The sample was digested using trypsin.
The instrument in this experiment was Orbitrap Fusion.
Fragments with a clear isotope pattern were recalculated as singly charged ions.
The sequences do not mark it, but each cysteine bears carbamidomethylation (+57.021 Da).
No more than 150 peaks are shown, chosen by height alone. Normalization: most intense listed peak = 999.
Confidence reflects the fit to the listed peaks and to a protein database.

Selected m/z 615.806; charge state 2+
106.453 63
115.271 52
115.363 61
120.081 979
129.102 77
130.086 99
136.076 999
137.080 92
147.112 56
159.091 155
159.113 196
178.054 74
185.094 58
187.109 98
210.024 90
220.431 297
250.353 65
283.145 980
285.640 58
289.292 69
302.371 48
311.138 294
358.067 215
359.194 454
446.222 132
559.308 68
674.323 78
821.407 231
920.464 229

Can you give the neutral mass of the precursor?
Result 1229.597 Da; calc: (m/z − 1.00728) × 2.

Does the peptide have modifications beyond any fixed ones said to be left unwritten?
No, none.

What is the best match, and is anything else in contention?
FYVFDLSPDK (very high, 99%)

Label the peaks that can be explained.
147.112 = y1 +K, 359.194 = y3 +PD, 446.222 = y4 +S, 559.308 = y5 +L, 674.323 = y6 +D, 821.407 = y7 +F, 920.464 = y8 +V, 311.138 = b2 +FY, 129.102 = y1-H2O, 130.086 = y1-NH3, 283.145 = a2, 185.094 = internal SP, 120.081 = imm(F), 136.076 = imm(Y), 137.080 = imm(Y) M+1

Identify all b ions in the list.
b2.

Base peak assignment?
That's imm(Y) at m/z 136.076, in other words the immonium ion of tyrosine.

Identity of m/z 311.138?
The ion b2 gives the peak at m/z 311.138; it corresponds to the first 2 residues (FY), charge 1+.

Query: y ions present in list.
y1, y3, y4, y5, y6, y7 and y8.